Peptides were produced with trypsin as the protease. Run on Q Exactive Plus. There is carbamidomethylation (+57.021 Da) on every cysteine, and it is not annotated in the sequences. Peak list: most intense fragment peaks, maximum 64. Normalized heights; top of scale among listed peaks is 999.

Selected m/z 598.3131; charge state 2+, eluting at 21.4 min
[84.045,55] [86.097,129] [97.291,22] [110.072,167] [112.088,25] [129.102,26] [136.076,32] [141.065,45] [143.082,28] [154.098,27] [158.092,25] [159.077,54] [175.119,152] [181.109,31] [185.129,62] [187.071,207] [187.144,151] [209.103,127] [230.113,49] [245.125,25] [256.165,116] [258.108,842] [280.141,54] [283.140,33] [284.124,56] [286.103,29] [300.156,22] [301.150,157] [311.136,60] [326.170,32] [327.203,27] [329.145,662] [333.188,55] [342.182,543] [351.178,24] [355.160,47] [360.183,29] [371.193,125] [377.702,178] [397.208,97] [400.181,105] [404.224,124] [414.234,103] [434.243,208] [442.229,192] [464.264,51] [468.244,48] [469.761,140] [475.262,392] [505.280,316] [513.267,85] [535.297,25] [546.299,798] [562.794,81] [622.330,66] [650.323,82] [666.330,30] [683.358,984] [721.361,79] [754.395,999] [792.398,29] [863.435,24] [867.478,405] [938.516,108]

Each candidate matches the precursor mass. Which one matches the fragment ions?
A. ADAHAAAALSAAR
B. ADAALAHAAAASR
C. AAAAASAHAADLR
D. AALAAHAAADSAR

Answer B: ADAALAHAAAASR.

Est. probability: 99%
Annotation: imm(L/I) = 86.097, imm(H) = 110.072, imm(R-NH3) = 112.088, internal-AA = 143.082, y1-NH3 = 158.092, a2 = 159.077, y1 = 175.119, internal-AH-CO = 181.109, internal-AL = 185.129, b2 = 187.071, internal-AH = 209.103, a3 = 230.113, y2-NH3 = 245.125, internal-AAL = 256.165, b3 = 258.108, internal-AHA = 280.141, a4 = 301.150, b4-H2O = 311.136, internal-AALA = 327.203, b4 = 329.145, y3 = 333.188, y7 2+ = 342.182, internal-AHAA = 351.178, internal-DAAL = 371.193, y8 2+ = 377.702, y4 = 404.224, a5 = 414.234, y9 2+ = 434.243, b5 = 442.229, y10 2+ = 469.761, y5 = 475.262, y11 2+ = 505.280, b6 = 513.267, y6 = 546.299, y12 2+ = 562.794, a7 = 622.330, b7 = 650.323, y7-NH3 = 666.330, y7 = 683.358, b8 = 721.361, y8 = 754.395, b9 = 792.398, b10 = 863.435, y9 = 867.478, y10 = 938.516